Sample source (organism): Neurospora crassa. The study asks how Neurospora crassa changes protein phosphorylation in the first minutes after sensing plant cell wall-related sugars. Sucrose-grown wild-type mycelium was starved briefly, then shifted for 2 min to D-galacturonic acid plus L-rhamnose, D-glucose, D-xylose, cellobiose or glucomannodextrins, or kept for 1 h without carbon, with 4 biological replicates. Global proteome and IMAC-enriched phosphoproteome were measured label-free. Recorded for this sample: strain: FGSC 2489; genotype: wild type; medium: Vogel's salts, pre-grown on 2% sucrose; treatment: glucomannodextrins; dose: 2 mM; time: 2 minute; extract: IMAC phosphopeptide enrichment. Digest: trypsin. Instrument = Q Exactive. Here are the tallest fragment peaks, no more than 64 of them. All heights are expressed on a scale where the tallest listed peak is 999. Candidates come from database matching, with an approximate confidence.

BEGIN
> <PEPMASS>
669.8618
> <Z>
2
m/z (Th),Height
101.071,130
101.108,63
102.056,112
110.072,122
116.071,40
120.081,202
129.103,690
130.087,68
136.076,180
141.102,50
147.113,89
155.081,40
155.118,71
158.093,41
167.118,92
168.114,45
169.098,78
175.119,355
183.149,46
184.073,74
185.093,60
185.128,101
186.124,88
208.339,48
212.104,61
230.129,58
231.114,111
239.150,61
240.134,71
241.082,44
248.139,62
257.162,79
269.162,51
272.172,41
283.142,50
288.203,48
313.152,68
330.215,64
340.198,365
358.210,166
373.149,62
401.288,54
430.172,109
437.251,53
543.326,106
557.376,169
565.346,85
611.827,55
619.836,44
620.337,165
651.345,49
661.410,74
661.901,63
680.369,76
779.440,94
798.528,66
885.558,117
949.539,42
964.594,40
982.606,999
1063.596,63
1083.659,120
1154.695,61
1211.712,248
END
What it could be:
#1 QFNGLVDVYRK, 99%
Modified residues: none | Calculated monoisotopic mass: 1337.7092 Da | Matched intensity: 28% | Bonds covered: 6 of 10 | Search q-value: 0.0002 | Protein match: ADP,ATP carrier protein (aac, P02723) | Taxon: Neurospora crassa
Labelled peaks: a1 (101.071), immonium K (101.108), immonium F (120.081), y1-H2O (129.103), y1-NH3 (130.087), immonium Y (136.076), y1 (147.113), a2 (248.139), b3-NH3 (373.149), b4-NH3 (430.172), y4 (565.346), y5 (680.369), y6 (779.440), y8 (949.539), y9 (1063.596)